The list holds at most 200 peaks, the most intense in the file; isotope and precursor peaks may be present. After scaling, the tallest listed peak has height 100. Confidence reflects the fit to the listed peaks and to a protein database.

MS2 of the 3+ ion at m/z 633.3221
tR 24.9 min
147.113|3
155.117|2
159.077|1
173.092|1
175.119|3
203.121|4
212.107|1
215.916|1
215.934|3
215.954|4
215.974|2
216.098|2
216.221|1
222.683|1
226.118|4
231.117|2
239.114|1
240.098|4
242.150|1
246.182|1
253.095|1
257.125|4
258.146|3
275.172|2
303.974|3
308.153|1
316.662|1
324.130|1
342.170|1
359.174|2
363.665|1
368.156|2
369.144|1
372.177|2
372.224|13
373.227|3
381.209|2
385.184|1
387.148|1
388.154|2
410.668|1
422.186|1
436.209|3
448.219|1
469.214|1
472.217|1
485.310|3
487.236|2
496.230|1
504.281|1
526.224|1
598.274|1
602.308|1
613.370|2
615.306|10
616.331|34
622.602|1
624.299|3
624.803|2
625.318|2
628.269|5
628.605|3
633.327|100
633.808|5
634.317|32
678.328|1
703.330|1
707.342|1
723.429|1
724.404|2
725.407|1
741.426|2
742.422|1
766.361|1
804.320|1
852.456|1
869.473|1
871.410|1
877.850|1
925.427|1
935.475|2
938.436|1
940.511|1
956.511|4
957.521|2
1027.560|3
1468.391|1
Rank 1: VMQQQQQASQQQLPQK (0.99)
Mass error: -1.6 ppm
Protein: Splicing factor 3A subunit 1 (SF3A1, A2VDN6)
Protein positions: 116-131
Protein's organism: Bos taurus
Measured neutral mass: 1896.944 Da
Labelled peaks: 633.327 is precursor^3 | 372.224 is y3 | 203.121 is a2 | 956.511 is y8 | 258.146 is y2-17 | 147.113 is y1 | 485.310 is y4 | 1027.560 is y9 | 373.227 is y3 isotope | 275.172 is y2 | 741.426 is y6 | 359.174 is b3 | 724.404 is y6-17 | 231.117 is b2 | 487.236 is b4 | 957.521 is y8 isotope | 613.370 is y5 | 869.473 is y7 | 385.184 is int(QQQ) | 871.410 is b7 | 925.427 is b8-17 | 852.456 is y7-17 | 472.217 is int(SQQQ) | 742.422 is y6 isotope | 725.407 is y6-17 isotope | 598.274 is b5-17

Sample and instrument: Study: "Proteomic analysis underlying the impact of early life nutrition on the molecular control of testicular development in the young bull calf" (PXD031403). The sample was obtained from Bos taurus. Sample conditions: material: testes parenchyma. Cleavage enzyme: trypsin. Mass spectrometer Q Exactive, fragmentation HCD.